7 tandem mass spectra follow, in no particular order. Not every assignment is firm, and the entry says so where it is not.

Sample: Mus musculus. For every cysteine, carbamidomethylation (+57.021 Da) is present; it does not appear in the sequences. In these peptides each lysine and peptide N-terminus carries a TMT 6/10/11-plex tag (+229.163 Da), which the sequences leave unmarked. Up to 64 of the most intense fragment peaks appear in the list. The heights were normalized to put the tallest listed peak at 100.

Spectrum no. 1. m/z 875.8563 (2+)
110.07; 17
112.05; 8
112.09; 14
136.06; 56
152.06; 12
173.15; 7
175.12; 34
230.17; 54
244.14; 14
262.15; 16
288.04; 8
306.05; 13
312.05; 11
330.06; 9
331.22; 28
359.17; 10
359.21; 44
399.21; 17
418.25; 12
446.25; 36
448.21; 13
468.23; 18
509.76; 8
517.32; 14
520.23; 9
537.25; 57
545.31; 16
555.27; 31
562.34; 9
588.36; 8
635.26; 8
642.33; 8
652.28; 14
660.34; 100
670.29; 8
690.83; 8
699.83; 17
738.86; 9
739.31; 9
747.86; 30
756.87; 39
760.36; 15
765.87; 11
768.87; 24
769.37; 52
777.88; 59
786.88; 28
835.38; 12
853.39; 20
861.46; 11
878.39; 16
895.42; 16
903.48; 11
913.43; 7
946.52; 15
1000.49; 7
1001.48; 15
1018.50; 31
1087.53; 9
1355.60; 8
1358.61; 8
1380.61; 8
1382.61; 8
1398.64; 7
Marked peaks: 175.12 -> y1 +R | 262.15 -> y2 +S | 399.21 -> y3 +H | 359.21 -> b1 +E | 446.25 -> b2 +S | 545.31 -> b3 +V | 660.34 -> b4 +D | 903.48 -> b6 +SR | 1018.50 -> b7 +D | 509.76 -> b7²⁺ | 244.14 -> y2-H2O | 468.23 -> y4-H3PO4 | 642.33 -> b4-H2O | 1000.49 -> b7-H2O | 1001.48 -> b7-NH3 | 1087.53 -> b8-H3PO4 | 331.22 -> a1 | 418.25 -> a2 | 517.32 -> a3 | 359.17 -> internal-DSR | 110.07 -> H immonium | 112.09 -> R-NH3 immonium | 230.17 -> tag ion
Best candidate: ESVDSRDS[+79.9663]S[+79.9663]HSR - probable / ESVDSRDS[+79.9663]SHS[+79.9663]R - unlikely
The fragments leave the site open.
Calculated monoisotopic mass: 1749.6923 Da
Bonds covered: 9 of 11
Source protein: Thyroid hormone receptor-associated protein 3 (Thrap3, Q569Z6)
Residues the ladder does not order: S5-R6

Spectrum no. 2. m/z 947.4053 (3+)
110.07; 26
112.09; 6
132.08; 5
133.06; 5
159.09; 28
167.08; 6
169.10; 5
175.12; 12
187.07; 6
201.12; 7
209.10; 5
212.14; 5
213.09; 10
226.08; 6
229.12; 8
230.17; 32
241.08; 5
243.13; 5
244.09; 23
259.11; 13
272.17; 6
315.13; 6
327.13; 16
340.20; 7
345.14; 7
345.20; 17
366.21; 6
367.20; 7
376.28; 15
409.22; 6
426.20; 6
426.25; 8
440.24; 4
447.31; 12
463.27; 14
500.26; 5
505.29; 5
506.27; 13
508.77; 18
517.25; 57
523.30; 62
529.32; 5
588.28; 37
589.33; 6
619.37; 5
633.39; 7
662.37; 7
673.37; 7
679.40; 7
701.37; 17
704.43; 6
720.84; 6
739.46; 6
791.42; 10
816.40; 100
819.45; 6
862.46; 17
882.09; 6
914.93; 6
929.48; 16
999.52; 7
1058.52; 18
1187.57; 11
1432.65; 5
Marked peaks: 175.12 -> y1 +R | 272.17 -> y2 +P | 426.25 -> y4 +PG | 523.30 -> y5 +P | 679.40 -> y6 +R | 340.20 -> y6²⁺ | 440.24 -> y8²⁺ +AE | 508.77 -> y9²⁺ +H | 345.20 -> b1 +D | 517.25 -> b3 +GD | 588.28 -> b4 +A | 701.37 -> b5 +L | 816.40 -> b6 +D | 929.48 -> b7 +L | 1058.52 -> b8 +E | 1187.57 -> b9 +E | 409.22 -> y4-NH3 | 506.27 -> y5-NH3 | 662.37 -> y6-NH3 | 791.42 -> y7-NH3 | 862.46 -> y8-NH3 | 999.52 -> y9-NH3 | 500.26 -> y9-NH3²⁺ | 673.37 -> a5 | 187.07 -> internal-DA | 201.12 -> internal-LD-CO | 209.10 -> internal-HA | 229.12 -> internal-LD | 243.13 -> internal-LE | 244.09 -> internal-GDA | 110.07 -> H immonium | 112.09 -> R-NH3 immonium | 230.17 -> tag ion
Best candidate: DGDALDLEES[+79.9663]SS[+79.9663]SEHAERPPGPR - unlikely / DGDALDLEESS[+79.9663]S[+79.9663]SEHAERPPGPR - unlikely / DGDALDLEES[+79.9663]S[+79.9663]SSEHAERPPGPR - unlikely / DGDALDLEESSS[+79.9663]S[+79.9663]EHAERPPGPR - unlikely
The fragments leave the site open.

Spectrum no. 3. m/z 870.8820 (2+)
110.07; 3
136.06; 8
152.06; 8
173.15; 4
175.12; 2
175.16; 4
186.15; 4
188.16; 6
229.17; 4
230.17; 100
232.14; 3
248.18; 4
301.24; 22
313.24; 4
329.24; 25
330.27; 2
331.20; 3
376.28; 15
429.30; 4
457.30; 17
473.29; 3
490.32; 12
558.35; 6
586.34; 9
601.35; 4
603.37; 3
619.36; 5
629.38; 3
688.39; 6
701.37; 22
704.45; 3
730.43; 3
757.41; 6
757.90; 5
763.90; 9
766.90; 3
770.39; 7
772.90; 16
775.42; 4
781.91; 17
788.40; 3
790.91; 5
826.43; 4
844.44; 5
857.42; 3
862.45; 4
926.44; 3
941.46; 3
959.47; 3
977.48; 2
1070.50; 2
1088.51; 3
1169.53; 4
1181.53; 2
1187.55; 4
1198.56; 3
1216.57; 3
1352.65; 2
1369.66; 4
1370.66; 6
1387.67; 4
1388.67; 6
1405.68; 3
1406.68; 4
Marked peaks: 376.28 -> y1 +K | 490.32 -> y2 +N | 619.36 -> y3 +E | 329.24 -> b1 +V | 457.30 -> b2 +Q | 586.34 -> b3 +E | 701.37 -> b4 +D | 473.29 -> y2-NH3 | 601.35 -> y3-H2O | 688.39 -> y4-H3PO4 | 775.42 -> y5-H3PO4 | 770.39 -> b5-H3PO4 | 857.42 -> b6-H3PO4 | 301.24 -> a1 | 429.30 -> a2 | 558.35 -> a3 | 230.17 -> tag ion
Best candidate: VQEDS[+79.9663]SS[+79.9663]ENK - likely / VQEDSS[+79.9663]S[+79.9663]ENK - unlikely
The fragments leave the site open.
Source protein: Transcriptional regulator ATRX (Atrx, Q61687)

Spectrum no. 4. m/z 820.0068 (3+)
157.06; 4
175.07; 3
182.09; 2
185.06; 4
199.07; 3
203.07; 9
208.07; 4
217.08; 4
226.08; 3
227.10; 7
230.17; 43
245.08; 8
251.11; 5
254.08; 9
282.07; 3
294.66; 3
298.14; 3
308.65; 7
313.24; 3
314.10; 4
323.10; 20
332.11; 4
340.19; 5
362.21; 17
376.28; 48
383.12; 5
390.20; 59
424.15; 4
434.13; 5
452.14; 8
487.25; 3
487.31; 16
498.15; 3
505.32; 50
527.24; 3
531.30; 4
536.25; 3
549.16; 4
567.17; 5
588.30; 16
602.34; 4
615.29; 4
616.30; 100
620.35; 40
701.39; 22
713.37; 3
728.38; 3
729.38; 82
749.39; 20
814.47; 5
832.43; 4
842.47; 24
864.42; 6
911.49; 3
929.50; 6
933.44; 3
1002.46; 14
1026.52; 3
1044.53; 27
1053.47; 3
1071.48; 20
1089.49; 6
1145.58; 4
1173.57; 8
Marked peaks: 376.28 -> y1 +K | 505.32 -> y2 +E | 620.35 -> y3 +D | 749.39 -> y4 +E | 864.42 -> y5 +D | 390.20 -> b1 +C | 487.25 -> b2 +P | 616.30 -> b3 +E | 729.38 -> b4 +I | 842.47 -> b5 +L | 929.50 -> b6 +S | 1044.53 -> b7 +D | 1173.57 -> b8 +E | 487.31 -> y2-H2O | 602.34 -> y3-H2O | 933.44 -> y6-H3PO4 | 911.49 -> b6-H2O | 1026.52 -> b7-H2O | 362.21 -> a1 | 588.30 -> a3 | 701.39 -> a4 | 814.47 -> a5 | 1145.58 -> a8 | 175.07 -> internal-SD-CO | 185.06 -> internal-SD-H2O | 199.07 -> internal-ES-H2O | 203.07 -> internal-SD | 217.08 -> internal-ES | 227.10 -> internal-PE | 245.08 -> internal-DE | 314.10 -> internal-SDE-H2O | 332.11 -> internal-SDE | 340.19 -> internal-PEI | 230.17 -> tag ion
Best candidate: CPEILSDESS[+79.9663]S[+79.9663]DEDEK - possible / CPEILSDES[+79.9663]SS[+79.9663]DEDEK - possible / CPEILSDES[+79.9663]S[+79.9663]SDEDEK - unlikely
The fragments leave the site open.
Source protein: Protein DEK (Dek, Q7TNV0)

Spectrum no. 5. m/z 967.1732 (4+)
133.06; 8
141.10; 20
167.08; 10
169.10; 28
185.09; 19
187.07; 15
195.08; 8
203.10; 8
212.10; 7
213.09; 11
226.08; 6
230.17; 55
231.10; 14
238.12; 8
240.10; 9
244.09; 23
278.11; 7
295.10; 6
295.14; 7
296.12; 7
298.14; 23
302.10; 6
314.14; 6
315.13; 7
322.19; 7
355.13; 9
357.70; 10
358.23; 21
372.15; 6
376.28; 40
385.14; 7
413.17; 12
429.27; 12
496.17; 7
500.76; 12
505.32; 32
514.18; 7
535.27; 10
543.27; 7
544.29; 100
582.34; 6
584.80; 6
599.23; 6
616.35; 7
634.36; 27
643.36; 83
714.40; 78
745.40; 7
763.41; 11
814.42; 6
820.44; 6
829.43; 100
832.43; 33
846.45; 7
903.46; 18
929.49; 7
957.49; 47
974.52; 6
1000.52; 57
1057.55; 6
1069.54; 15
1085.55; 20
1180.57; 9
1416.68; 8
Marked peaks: -
Best candidate: unknown

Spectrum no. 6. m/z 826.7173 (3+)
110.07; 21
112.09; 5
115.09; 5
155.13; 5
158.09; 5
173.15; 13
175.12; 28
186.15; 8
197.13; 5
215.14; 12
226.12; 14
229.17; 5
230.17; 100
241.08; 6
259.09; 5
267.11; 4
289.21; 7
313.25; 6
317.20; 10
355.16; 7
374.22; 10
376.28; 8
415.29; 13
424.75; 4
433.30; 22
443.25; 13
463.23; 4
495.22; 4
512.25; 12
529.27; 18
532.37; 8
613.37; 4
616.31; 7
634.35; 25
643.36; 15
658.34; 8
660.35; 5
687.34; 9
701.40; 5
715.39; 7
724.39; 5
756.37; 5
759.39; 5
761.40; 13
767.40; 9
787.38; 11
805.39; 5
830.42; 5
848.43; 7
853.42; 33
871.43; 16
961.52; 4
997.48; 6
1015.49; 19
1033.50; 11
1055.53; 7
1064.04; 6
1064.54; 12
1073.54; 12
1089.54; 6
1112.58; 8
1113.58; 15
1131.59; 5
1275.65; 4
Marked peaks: 175.12 -> y1 +R | 529.27 -> y4 +PQE | 616.31 -> y5 +S | 687.34 -> y6 +A | 317.20 -> b1 +S | 374.22 -> b2 +G | 158.09 -> y1-NH3 | 512.25 -> y4-NH3 | 756.37 -> y7-H3PO4 | 853.42 -> y8-H3PO4 | 634.35 -> y10-H3PO4²⁺ | 443.25 -> b3-H3PO4 | 658.34 -> b5-H3PO4 | 787.38 -> b6-H3PO4 | 1015.49 -> b8-H3PO4 | 715.39 -> b10-H3PO4²⁺ | 289.21 -> a1 | 355.16 -> internal-PQE | 112.09 -> R-NH3 immonium | 230.17 -> tag ion
Best candidate: SGS[+79.9663]SQELDGKPS[+79.9663]ASPQER - likely / SGSS[+79.9663]QELDGKPS[+79.9663]ASPQER - unlikely
The fragments leave the site open.
Source protein: Serine/arginine repetitive matrix protein 2 (Srrm2, Q8BTI8)

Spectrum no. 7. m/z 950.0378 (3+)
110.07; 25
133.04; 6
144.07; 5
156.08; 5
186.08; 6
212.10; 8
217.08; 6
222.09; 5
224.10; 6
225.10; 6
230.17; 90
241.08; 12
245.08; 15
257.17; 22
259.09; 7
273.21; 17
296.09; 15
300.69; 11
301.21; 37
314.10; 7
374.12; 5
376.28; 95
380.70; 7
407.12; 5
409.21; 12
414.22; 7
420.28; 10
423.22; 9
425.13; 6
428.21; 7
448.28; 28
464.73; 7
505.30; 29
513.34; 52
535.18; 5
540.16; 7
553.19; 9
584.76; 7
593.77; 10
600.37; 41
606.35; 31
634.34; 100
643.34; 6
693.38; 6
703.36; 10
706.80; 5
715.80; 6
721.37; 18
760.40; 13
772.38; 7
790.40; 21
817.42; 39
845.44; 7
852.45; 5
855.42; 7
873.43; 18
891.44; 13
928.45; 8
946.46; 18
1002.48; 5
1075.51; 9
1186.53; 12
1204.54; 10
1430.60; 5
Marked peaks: 376.28 -> y1 +K | 513.34 -> y2 +H | 257.17 -> y2²⁺ | 600.37 -> y3 +S | 300.69 -> y3²⁺ | 760.40 -> y4 +C | 380.70 -> y4²⁺ | 817.42 -> y5 +G | 409.21 -> y5²⁺ | 946.46 -> y6 +E | 1075.51 -> y7 +E | 1204.54 -> y8 +E | 301.21 -> b1 +A | 448.28 -> b2 +F | 505.30 -> b3 +G | 634.34 -> b4 +E | 721.37 -> b5 +S | 928.45 -> y6-H2O | 464.73 -> y6-H2O²⁺ | 1186.53 -> y8-H2O | 593.77 -> y8-H2O²⁺ | 1430.60 -> y10-H2O | 715.80 -> y10-H2O²⁺ | 703.36 -> b5-H2O | 790.40 -> b6-H3PO4 | 891.44 -> b7-H3PO4 | 273.21 -> a1 | 420.28 -> a2 | 606.35 -> a4 | 693.38 -> a5 | 217.08 -> internal-ES | 225.10 -> internal-SH | 241.08 -> internal-EE-H2O | 245.08 -> internal-DE | 259.09 -> internal-EE | 374.12 -> internal-EDE | 110.07 -> H immonium | 133.04 -> C(cam) immonium | 230.17 -> tag ion
Best candidate: AFGESS[+79.9663]TES[+79.9663]DEDEEEGCSHK - likely / AFGESST[+79.9663]ES[+79.9663]DEDEEEGCSHK - unlikely
The fragments leave the site open.
Source protein: E3 ubiquitin-protein ligase PPP1R11 (Ppp1r11, Q8K1L5)